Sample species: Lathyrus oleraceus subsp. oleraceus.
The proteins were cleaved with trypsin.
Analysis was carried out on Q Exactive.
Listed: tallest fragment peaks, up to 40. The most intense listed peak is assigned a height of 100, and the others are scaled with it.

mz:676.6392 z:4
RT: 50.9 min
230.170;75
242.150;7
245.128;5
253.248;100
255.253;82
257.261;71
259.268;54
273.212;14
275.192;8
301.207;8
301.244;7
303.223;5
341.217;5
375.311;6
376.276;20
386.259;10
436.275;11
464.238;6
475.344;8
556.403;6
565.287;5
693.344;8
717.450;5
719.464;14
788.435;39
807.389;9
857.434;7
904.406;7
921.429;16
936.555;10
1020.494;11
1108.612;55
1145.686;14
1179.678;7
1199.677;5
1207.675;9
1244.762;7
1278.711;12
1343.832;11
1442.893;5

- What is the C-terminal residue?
  Lysine, K.

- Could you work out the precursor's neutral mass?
  The m/z less the proton mass (1.00728), all multiplied by 4, is 2702.528 Da.

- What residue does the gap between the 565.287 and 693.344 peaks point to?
  A gap of 128.057 fits glutamine (Q), residue mass 128.059.

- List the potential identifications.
  [TMT6plex]-SM[Oxidation]TQNNVGALVVVK[TMT6plex]PGEEK[TMT6plex] [99%]

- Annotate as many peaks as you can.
  * 230.170 = intact tag
* 242.150 = internal-GAL
* 341.217 = internal-VGAL
* 376.276 = y1
* 464.238 = b2
* 556.403 = internal-VVK[TMT6plex]
* 565.287 = b3
* 693.344 = b4
* 788.435 = y5
* 807.389 = b5
* 857.434 = b6-CH4SO
* 904.406 = b6-NH3
* 921.429 = b6
* 1020.494 = b7
* 1145.686 = y6
* 1244.762 = y7
* 1343.832 = y8
* 1442.893 = y9

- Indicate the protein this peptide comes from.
  CBS domain-containing protein cbsx3 (KIW84_021576, A0A9D5B9J6, Pisum sativum), residues 86 to 104.

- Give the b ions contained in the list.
  b2, b3, b4, b5, b6 and b7.

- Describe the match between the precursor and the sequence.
  From the calculated m/z, 676.6384, an error of +1.2 ppm follows.